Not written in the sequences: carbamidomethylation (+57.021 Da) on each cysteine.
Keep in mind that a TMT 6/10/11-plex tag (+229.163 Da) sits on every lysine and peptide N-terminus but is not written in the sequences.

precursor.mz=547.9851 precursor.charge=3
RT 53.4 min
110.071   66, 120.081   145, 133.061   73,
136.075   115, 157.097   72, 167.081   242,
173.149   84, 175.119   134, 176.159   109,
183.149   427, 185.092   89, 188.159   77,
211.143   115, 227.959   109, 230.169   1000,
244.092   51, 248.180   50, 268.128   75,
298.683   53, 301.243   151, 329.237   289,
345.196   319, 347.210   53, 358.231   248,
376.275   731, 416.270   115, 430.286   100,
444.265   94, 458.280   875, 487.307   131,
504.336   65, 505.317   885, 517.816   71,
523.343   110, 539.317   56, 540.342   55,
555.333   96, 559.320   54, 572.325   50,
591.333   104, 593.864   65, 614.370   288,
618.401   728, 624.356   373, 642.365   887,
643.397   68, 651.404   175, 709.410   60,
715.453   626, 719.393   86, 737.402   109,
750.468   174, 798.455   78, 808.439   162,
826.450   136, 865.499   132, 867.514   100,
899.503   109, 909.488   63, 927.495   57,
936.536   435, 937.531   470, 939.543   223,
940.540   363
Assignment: VEPSPSTPLEK - 99%
Calculated mass: 1640.9391 Da
Precursor mass error: -3.4 ppm
Backbone bonds with an ion: 9 of 10
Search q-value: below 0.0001
Protein match: Signal recognition particle subunit SRP72 (Srp72, Q5BHY9)
Location: 535-545
Species: Drosophila melanogaster
Neutral mass: 1640.933 Da
Order taken from the database: P5-S6
Annotated peaks:
| m/z | ion |
|---|---|
| 157.097 | int PS-CO |
| 167.081 | int PS-H2O |
| 183.149 | int PL-CO |
| 185.092 | int PS |
| 211.143 | int PL |
| 230.169 | whole tag |
| 301.243 | a1 |
| 329.237 | b1 |
| 358.231 | y4++ |
| 376.275 | y1 |
| 430.286 | a2 |
| 458.280 | b2 |
| 487.307 | y2-H2O |
| 505.317 | y2 |
| 555.333 | b3 |
| 614.370 | a4 |
| 618.401 | y3 |
| 624.356 | b4-H2O |
| 642.365 | b4 |
| 715.453 | y4 |
| 798.455 | a6 |
| 808.439 | b6-H2O |
| 826.450 | b6 |
| 899.503 | a7 |
| 909.488 | b7-H2O |
| 927.495 | b7 |

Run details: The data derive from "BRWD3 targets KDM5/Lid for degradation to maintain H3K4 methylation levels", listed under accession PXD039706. Sample origin: Drosophila melanogaster. Digest: trypsin. How were the spectra acquired? On Orbitrap Fusion, using HCD.